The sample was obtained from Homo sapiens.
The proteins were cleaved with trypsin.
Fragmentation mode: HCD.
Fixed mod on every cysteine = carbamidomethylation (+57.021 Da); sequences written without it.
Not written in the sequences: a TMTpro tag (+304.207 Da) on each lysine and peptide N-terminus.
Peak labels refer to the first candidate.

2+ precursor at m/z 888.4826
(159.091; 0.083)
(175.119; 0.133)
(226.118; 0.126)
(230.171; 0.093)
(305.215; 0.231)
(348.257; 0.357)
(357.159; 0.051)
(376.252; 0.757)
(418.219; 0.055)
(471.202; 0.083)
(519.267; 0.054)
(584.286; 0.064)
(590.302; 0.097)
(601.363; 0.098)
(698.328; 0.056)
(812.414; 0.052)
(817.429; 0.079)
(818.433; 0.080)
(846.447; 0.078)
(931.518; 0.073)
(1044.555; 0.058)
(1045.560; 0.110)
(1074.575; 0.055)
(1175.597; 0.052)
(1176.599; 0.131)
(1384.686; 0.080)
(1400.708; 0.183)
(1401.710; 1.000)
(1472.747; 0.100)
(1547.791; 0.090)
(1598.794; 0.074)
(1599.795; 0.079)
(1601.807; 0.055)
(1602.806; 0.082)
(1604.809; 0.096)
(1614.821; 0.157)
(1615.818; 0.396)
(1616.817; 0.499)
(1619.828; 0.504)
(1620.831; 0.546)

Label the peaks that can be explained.
ion	m/z
y1	175.12
y3	418.22
y4	519.27
y5	590.30
y7	817.43
y9	1044.56
y10	1175.60
y12	1400.71
b1	376.25
b3	601.36
b5	846.45
a1	348.26
int PQM	357.16
int PQMN	471.20
int PQMNI	584.29
int PQMNIN	698.33
W immonium	159.09
tag ion	305.22
y7 M+1	818.43

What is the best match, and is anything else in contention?
APQMNINIATWGR [99%]

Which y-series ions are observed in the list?
y1, y3, y4, y5, y7, y9, y10 and y12.

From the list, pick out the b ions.
b1, b3 and b5.

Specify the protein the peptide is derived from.
Serine/threonine-protein kinase N2 (PKN2, Q16513), residues 507 to 519.